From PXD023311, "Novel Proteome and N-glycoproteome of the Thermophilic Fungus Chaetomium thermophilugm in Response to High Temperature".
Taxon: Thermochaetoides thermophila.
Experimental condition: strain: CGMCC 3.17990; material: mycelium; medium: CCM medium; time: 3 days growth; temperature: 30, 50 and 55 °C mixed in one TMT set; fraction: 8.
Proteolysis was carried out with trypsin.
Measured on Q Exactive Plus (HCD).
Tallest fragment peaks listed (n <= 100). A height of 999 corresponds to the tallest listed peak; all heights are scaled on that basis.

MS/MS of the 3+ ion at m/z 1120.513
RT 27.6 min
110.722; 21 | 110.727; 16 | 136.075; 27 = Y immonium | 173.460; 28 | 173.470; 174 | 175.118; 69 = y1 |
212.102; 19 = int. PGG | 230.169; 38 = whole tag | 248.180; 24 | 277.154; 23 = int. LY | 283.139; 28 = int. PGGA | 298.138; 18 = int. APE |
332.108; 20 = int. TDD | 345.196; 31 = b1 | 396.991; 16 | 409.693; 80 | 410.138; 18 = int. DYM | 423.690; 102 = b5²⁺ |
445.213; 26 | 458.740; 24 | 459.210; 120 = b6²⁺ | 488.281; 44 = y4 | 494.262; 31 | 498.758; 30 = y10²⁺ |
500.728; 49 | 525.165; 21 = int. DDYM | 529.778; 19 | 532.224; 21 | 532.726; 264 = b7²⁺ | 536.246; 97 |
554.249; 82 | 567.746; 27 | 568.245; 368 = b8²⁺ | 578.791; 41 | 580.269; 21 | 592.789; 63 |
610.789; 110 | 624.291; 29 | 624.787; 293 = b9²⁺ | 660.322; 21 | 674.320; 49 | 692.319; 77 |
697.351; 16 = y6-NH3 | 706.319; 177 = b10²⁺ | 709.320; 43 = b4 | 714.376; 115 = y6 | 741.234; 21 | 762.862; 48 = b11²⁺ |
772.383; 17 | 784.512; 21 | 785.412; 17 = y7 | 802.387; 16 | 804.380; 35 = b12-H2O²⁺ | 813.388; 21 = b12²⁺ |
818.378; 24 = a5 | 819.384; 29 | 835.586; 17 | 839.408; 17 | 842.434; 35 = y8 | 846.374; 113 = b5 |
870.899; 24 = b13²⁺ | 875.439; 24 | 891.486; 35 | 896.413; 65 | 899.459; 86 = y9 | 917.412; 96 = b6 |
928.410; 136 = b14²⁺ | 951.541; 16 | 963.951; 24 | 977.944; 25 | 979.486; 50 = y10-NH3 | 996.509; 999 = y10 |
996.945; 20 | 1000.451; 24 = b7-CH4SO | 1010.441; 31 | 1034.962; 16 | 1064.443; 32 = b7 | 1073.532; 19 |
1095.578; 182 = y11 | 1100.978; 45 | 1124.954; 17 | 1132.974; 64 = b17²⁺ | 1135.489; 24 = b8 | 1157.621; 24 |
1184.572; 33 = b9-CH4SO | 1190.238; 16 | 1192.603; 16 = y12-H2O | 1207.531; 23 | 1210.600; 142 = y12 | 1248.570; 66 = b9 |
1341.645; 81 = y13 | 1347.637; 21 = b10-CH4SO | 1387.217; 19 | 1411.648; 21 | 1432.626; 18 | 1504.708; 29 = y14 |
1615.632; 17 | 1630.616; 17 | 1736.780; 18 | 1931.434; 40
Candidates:
#1 [+229.1629]-DFC[+57.0215]GHAM[+15.9949]ALYLTDDYMDVPGGAPEAIER (99%)
PTMs: a TMT 6/10/11-plex tag on the N-terminus, carbamidomethylation on C3 and oxidation on M7; Theoretical neutral mass: 3358.5147 Da; Backbone bonds with an ion: 22 of 27; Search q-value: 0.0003; Taxon: Chaetomium thermophilum; Precursor neutral mass: 3358.517 Da